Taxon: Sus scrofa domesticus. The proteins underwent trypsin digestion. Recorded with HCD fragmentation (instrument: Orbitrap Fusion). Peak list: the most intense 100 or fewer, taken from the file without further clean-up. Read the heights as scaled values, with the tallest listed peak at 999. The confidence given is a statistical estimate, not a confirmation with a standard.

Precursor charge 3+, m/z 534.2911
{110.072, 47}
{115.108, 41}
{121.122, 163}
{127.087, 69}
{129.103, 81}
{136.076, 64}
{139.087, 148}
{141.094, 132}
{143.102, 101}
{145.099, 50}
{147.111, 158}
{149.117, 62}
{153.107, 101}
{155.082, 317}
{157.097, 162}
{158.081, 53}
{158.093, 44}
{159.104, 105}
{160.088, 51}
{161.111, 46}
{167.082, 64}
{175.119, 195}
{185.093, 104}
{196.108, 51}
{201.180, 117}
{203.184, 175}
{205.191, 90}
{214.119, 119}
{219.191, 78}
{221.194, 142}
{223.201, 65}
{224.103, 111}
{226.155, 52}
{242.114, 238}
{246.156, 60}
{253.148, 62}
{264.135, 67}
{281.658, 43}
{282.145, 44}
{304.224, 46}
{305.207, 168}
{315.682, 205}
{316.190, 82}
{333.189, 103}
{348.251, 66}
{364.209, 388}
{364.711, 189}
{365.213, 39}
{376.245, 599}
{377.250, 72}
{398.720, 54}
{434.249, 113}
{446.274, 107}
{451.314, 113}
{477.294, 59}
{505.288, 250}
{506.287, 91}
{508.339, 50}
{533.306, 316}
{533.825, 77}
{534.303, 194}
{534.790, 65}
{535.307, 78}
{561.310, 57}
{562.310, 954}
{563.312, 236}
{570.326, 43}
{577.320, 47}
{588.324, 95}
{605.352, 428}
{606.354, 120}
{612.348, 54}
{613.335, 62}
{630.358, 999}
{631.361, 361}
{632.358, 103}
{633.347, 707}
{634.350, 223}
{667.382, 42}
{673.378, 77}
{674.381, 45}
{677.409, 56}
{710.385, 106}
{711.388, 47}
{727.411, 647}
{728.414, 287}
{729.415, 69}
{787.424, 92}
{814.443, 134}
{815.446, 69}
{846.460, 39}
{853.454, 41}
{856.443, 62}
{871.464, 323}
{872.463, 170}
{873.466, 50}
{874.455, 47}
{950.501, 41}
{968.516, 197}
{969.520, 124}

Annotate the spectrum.
175.119 (y1+), 333.189 (y3+), 446.274 (y4+), 630.358 (y6+), 315.682 (y6++), 727.411 (y7+), 364.209 (y7++), 814.443 (y8+), 871.464 (y9+), 968.516 (y10+), 376.245 (b1+), 505.288 (b2+), 562.310 (b3+), 633.347 (b4+), 787.424 (b6+), 874.455 (b7+), 158.093 (y1-NH3+), 612.348 (y6-H2O+), 613.335 (y6-NH3+), 710.385 (y7-NH3+), 398.720 (y8-H2O++), 853.454 (y9-H2O+), 950.501 (y10-H2O+), 856.443 (b7-H2O+), 348.251 (a1+), 477.294 (a2+), 605.352 (a4+), 846.460 (a7+), 127.087 (PG-CO internal), 155.082 (PG internal), 157.097 (SP-CO internal), 167.082 (SP-H2O internal), 185.093 (SP internal), 224.103 (PGS-H2O internal), 242.114 (PGS internal), 264.135 (SPP-H2O internal), 282.145 (SPP internal), 115.108 (reporter ion), 121.122 (reporter ion), 364.711 (y7++ isotope), 365.213 (y7++ 2nd isotope), 377.250 (b1+ isotope), 506.287 (b2+ isotope), 563.312 (b3+ isotope), 606.354 (a4+ isotope), 631.361 (y6+ isotope), 634.350 (b4+ isotope), 711.388 (y7-NH3+ isotope), 728.414 (y7+ isotope), 729.415 (y7+ 2nd isotope), 815.446 (y8+ isotope), 872.463 (y9+ isotope), 873.466 (y9+ 2nd isotope), 969.520 (y10+ isotope)

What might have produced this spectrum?
(+304.21)-AEGAPGSPPSIGTR - 99%

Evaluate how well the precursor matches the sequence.
Referenced to the computed m/z of 534.2914, the error is -0.5 ppm.

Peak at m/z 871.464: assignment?
m/z 871.464 is y9+: the last 9 residues (GSPPSIGTR), charge 1+.